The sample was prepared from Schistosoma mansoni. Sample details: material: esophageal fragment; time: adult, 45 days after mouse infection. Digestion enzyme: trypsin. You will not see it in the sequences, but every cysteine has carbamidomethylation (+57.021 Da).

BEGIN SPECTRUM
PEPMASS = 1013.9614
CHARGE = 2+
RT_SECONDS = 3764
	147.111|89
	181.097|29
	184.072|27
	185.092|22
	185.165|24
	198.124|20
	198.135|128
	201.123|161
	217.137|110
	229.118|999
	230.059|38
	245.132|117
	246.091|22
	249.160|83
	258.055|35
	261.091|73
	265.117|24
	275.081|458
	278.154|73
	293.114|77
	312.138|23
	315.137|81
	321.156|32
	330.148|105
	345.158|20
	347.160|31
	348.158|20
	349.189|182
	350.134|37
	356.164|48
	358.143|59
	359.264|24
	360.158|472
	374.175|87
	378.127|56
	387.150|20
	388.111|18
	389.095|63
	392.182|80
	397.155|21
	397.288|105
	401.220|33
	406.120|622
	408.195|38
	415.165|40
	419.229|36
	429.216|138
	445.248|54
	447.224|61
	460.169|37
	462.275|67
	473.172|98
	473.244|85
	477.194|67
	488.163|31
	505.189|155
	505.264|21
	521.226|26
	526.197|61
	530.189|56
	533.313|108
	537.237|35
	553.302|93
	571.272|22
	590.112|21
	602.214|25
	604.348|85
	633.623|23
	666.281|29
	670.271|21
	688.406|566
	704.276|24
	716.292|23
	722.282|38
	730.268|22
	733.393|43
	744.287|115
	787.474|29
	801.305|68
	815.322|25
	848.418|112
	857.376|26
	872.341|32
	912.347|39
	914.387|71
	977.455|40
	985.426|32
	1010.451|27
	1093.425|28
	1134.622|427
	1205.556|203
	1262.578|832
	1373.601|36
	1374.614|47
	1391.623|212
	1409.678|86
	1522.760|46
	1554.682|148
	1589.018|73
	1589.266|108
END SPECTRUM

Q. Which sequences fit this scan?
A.
1) VEMLYEGPMEDEAAIAMK (confidence 0.99)

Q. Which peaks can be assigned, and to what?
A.
b2: 229.118
y12: 1262.578
b3: 360.158
y13: 1391.623
y11: 1205.556
y3: 349.189
a2: 201.123
y14: 1554.682
int. ML: 245.132
y8: 848.418
int. ML-CO: 217.137
y5: 533.313
int. PMED: 473.172
y1: 147.111
int. EML: 374.175
y6: 604.348
b4: 473.244
int. YE: 293.114
int. EM: 261.091
y2: 278.154
y4: 462.275
int. PME: 358.143
y4-NH3: 445.248
int. EML-H2O: 356.164
y13-H2O 13C: 1374.614
y7: 733.393
int. EGPM: 415.165
y9: 977.455
int. MLY: 408.195
int. YEG: 350.134
y13-H2O: 1373.601
int. EMLY: 537.237
int. PMEDE: 602.214
int. YE-CO: 265.117
int. DEAA: 387.150